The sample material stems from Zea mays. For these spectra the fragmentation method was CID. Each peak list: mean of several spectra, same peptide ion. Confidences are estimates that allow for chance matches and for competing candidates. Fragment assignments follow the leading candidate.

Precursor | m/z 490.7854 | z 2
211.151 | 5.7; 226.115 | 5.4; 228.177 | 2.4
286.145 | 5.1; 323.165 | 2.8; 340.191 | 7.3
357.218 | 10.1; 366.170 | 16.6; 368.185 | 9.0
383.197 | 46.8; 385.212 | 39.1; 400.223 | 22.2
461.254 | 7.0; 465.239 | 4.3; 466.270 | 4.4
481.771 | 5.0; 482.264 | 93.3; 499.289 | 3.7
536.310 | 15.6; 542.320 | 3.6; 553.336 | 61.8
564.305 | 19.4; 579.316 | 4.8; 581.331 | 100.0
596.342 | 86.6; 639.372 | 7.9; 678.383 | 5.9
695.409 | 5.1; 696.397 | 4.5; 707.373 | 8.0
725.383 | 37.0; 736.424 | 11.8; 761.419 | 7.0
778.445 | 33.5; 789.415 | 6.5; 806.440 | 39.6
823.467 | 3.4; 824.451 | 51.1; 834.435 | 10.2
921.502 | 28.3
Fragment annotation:
400.223	y3 +PQR
499.289	y4 +V
596.342	y5 +P
725.383	y6 +E
824.451	y7 +V
385.212	b3 +RVE
482.264	b4 +P
581.331	b5 +V
678.383	b6 +P
806.440	b7 +Q
286.145	y2-NH3
383.197	y3-NH3
579.316	y5-NH3
707.373	y6-H2O
368.185	b3-NH3
465.239	b4-NH3
564.305	b5-NH3
789.415	b7-NH3
228.177	a2
357.218	a3
553.336	a5
778.445	a7
481.771	prec-H2O++
226.115	internal-PQ
Call: RVEPVPQR
Conf.: firm
Modifications: none
Explained intensity: 83%
Cleavages seen: 7 of 7